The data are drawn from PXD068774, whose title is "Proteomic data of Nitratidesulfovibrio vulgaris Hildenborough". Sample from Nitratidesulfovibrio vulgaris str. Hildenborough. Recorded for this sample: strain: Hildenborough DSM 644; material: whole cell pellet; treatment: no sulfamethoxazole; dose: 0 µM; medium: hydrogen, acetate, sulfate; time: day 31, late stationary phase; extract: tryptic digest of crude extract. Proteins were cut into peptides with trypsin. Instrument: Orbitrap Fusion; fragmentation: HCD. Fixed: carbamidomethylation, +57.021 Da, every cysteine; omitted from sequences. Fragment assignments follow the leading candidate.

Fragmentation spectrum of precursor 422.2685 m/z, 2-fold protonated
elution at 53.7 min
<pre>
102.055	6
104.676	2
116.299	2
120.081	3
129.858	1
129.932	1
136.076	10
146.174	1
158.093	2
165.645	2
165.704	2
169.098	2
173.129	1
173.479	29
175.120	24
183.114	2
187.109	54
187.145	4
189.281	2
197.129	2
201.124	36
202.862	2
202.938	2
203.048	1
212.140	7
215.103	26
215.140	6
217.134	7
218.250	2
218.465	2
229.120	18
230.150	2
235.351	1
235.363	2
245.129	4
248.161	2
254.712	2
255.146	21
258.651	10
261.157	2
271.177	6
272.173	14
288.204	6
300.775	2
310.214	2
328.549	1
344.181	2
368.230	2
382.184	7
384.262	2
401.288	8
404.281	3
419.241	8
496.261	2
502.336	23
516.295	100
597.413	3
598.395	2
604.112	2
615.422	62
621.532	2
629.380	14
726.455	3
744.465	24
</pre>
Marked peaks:
y1 +R	175.12
y2 +L	288.20
y3 +L	401.29
y4 +T	502.34
y5 +L	615.42
y6 +E	744.47
b2 +VE	229.12
y1-NH3	158.09
y2-NH3	271.18
y3-NH3	384.26
y5-H2O	597.41
y5-NH3	598.40
y6-H2O	726.46
a2	201.12
int(ELT)	344.18
imm. E	102.06
Shortlist:
1) VELTLLR (near certain, 99%)
Mods: none
Elemental formula: C38H70N10O11
Explained intensity: 37%
Cleavages seen: 6 of 6
Residues the ladder does not order: none